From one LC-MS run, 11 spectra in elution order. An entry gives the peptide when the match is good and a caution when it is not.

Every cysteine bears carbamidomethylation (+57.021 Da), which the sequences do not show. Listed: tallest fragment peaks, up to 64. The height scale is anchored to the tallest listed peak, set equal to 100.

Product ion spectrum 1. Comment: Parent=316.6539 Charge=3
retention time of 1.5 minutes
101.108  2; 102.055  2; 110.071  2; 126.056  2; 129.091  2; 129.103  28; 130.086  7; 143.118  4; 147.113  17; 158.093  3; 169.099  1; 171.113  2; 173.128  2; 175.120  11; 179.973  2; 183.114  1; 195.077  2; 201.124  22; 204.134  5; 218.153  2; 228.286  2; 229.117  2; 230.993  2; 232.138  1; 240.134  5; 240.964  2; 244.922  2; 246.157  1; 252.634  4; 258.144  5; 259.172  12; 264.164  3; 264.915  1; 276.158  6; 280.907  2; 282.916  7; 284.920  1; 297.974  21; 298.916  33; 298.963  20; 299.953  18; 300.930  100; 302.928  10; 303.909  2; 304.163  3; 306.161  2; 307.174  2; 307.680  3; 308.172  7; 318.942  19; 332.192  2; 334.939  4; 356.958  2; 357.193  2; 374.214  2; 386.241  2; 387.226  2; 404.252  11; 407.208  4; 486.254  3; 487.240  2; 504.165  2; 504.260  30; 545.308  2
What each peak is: none made
Top candidate: no reliable match

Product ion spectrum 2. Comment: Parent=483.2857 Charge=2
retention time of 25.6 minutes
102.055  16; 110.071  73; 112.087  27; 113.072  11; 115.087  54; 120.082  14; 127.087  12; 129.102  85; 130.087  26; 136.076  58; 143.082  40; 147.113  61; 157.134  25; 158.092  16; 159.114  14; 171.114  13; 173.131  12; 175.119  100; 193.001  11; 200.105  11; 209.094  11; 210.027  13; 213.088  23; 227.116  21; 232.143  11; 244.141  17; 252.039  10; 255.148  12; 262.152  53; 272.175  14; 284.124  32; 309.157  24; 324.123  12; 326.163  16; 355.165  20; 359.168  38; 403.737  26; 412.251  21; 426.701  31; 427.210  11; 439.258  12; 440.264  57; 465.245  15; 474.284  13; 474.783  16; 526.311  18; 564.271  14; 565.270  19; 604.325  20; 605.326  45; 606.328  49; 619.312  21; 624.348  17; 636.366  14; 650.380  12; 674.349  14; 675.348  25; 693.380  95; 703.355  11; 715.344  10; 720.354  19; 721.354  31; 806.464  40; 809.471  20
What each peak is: 175.119 is y1 +R | 272.175 is y2 +P | 440.264 is y4 +PA | 412.251 is y8^2 | 143.082 is b2 +AA | 526.311 is b6 | 158.092 is y1-17 | 255.148 is y2-17 | 636.366 is y6-17 | 693.380 is y7-17 | 806.464 is y8-17 | 403.737 is y8-17^2 | 439.258 is y9-17^2 | 115.087 is a2 | 474.284 is prec-18^2 | 112.087 is imm R-17
Top candidate: AALGGRPAPR
Posterior probability: 70%
Also possible: none found

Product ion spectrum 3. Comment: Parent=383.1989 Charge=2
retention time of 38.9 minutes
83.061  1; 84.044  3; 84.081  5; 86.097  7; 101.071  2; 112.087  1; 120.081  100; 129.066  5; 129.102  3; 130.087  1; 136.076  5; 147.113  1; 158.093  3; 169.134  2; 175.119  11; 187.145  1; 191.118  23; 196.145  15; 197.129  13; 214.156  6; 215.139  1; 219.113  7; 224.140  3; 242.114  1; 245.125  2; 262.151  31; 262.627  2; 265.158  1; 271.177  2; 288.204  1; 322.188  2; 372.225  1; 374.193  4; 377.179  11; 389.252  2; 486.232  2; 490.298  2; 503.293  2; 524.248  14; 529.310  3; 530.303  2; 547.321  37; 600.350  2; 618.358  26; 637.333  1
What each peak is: none made
Top candidate: unidentified

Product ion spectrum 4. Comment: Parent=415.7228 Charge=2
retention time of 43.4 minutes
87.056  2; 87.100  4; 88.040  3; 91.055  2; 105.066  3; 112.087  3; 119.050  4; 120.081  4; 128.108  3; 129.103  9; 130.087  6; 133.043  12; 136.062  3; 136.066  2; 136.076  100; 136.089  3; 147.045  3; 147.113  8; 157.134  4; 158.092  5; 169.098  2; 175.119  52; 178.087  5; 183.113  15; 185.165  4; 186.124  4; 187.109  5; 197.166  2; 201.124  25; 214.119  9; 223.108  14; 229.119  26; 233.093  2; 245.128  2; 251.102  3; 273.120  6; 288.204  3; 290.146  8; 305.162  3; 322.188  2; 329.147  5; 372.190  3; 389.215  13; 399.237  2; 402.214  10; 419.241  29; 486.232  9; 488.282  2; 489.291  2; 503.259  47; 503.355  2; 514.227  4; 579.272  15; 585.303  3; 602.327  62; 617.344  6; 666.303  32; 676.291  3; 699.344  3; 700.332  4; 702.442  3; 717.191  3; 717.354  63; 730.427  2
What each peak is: 175.119 is y1 +R | 290.146 is y2 +D | 389.215 is y3 +V | 503.259 is y4 +N | 602.327 is y5 +V | 717.354 is y6 +D | 229.119 is b2 +LD | 158.092 is y1-17 | 273.120 is y2-17 | 372.190 is y3-17 | 486.232 is y4-17 | 585.303 is y5-17 | 699.344 is y6-18 | 700.332 is y6-17 | 201.124 is a2 | 186.124 is int VN-28 | 214.119 is int VN | 329.147 is int DVN | 87.056 is imm N | 88.040 is imm D | 112.087 is imm R-17
Top candidate: LDVNVDR
Posterior probability: 98%
Also possible: none found
Mass error: +2.0 ppm

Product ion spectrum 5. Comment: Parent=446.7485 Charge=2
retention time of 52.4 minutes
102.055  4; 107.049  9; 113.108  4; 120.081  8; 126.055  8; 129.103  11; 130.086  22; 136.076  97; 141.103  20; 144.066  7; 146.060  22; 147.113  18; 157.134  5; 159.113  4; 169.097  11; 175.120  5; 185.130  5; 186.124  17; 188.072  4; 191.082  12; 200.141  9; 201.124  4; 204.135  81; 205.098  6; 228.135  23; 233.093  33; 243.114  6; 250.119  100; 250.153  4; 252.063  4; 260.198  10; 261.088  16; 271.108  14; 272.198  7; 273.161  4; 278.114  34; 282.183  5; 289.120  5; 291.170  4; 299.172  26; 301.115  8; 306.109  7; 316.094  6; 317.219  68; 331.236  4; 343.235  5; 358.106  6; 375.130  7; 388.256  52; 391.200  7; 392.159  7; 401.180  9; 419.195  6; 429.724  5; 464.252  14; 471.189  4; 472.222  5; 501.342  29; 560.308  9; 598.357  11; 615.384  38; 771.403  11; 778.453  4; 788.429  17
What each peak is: 147.113 is y1 +K | 260.198 is y2 +I | 615.384 is y5 +LQN | 778.453 is y6 +Y | 278.114 is b2 +NY | 391.200 is b3 +L | 129.103 is y1-18 | 130.086 is y1-17 | 598.357 is y5-17 | 261.088 is b2-17 | 250.119 is a2 | 136.076 is imm Y
Top candidate: NYLQNIK
Posterior probability: 60%
Also possible: none found

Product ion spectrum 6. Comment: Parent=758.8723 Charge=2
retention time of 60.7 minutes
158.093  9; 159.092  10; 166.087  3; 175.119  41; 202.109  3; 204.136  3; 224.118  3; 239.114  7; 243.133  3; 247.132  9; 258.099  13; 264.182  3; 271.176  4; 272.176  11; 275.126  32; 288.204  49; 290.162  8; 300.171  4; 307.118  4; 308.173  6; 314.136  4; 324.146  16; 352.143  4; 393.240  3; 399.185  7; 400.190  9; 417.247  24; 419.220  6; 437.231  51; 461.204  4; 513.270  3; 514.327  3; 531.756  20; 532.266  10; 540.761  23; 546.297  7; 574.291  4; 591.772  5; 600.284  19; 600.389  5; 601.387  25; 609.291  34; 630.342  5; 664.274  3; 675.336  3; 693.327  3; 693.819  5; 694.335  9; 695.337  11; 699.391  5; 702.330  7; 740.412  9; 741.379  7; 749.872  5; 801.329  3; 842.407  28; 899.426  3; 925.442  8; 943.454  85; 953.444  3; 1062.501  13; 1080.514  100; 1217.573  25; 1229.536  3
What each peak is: none made
Top candidate: no confident match

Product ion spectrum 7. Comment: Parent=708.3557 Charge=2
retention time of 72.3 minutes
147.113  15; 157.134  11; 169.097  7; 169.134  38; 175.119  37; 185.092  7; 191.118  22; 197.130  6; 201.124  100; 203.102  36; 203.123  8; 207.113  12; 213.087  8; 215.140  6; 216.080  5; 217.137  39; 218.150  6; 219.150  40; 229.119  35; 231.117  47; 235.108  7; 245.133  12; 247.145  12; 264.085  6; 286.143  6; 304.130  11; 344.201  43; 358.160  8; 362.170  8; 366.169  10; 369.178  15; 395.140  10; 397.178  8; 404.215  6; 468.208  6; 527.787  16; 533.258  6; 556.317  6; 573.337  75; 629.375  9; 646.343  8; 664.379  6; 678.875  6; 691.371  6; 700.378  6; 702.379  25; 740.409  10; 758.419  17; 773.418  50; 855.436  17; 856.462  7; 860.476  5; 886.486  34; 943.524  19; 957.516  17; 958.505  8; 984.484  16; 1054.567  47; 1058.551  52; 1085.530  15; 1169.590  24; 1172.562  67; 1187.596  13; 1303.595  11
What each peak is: 175.119 is y1 +R | 1187.596 is y10 | 229.119 is b2 +LD | 286.143 is b3 +G | 740.409 is b7 | 984.484 is b9 +ED | 1169.590 is y10-18 | 201.124 is a2
Top candidate: LDGRNLAEDWAR
Posterior probability: 30%
Also possible: none found
Probable second peptide in the scan: FVDPAQENLINR (2+), giving 247.145 is b2 | 362.170 is b3 | 629.375 is y5 | 758.419 is y6 | 957.516 is y8 | 1054.567 is y9

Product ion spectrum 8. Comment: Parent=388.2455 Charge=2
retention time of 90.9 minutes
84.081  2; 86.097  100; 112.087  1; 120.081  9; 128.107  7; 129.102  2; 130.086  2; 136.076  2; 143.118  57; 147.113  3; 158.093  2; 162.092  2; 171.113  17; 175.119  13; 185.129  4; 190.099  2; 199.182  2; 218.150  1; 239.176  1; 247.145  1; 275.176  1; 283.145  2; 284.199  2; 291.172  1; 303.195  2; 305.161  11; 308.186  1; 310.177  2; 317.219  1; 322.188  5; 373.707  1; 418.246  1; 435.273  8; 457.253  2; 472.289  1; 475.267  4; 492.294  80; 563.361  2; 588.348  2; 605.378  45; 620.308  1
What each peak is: 175.119 is y1 +R | 322.188 is y2 +F | 435.273 is y3 +L | 492.294 is y4 +G | 605.378 is y5 +I | 303.195 is y5^2 | 171.113 is b2 +GL | 284.199 is b3 +I | 158.093 is y1-17 | 305.161 is y2-17 | 418.246 is y3-17 | 475.267 is y4-17 | 588.348 is y5-17 | 143.118 is a2 | 86.097 is imm L/I | 112.087 is imm R-17 | 120.081 is imm F
Top candidate: GLIGLFR
Posterior probability: 70%
Also possible: none found

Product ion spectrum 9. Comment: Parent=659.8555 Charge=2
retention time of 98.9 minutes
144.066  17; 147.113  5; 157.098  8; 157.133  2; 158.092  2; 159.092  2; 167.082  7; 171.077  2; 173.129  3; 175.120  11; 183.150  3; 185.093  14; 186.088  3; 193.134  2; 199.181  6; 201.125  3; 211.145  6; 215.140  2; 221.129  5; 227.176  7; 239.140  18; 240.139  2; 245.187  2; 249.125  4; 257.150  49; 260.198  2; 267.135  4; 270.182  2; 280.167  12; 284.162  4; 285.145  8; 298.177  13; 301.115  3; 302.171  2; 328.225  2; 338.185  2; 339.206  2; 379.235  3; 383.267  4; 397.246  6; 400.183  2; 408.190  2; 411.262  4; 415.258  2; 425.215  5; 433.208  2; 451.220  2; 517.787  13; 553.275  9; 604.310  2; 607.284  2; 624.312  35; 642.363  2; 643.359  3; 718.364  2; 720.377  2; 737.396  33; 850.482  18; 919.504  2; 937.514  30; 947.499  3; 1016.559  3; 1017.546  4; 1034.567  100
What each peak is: none made
Top candidate: unknown

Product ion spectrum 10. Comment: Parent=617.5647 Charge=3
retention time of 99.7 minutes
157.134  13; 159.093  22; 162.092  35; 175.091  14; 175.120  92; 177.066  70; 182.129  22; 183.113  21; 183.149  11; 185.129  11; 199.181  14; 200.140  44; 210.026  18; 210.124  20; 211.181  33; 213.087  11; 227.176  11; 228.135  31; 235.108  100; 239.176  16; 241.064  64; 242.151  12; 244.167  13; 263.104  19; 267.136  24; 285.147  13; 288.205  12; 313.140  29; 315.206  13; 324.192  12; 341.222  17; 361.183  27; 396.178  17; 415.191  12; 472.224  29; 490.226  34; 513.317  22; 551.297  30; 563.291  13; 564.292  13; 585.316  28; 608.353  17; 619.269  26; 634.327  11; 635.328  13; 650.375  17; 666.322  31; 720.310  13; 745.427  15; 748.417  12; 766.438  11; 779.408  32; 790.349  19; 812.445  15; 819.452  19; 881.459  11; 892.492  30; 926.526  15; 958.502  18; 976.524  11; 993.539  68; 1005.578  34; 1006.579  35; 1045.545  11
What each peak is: none made
Top candidate: unassigned

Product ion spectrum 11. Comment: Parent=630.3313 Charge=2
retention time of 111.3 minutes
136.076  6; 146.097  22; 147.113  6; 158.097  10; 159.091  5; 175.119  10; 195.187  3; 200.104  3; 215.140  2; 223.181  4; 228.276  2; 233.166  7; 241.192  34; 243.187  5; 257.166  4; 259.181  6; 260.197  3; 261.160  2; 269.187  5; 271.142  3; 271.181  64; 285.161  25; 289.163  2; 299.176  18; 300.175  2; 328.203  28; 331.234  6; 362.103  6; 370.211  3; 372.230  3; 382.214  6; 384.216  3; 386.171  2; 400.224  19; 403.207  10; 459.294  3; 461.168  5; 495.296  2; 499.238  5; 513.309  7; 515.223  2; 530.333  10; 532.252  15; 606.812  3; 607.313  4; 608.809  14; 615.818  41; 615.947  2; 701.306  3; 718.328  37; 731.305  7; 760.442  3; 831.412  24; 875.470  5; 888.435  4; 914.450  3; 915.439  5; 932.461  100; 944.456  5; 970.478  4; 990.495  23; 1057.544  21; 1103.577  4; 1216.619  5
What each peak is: none made
Top candidate: none found

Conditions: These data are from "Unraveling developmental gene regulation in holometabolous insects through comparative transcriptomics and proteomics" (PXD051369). Origin (species): Bombyx mori. Cryo-milled whole animals lysed in LDS/DTT, short NuPAGE gel run, in-gel trypsin digestion, C18 StageTips; 50 cm C18 nanoLC, Orbitrap Exploris 480, positive mode, top-20 DDA; MaxQuant LFQ. Experimental condition: material: whole animal; time: pupa, day 3 post-pupation; stage: pupa. Cleaved with trypsin. Spectra from Orbitrap Exploris 480, fragmentation method HCD.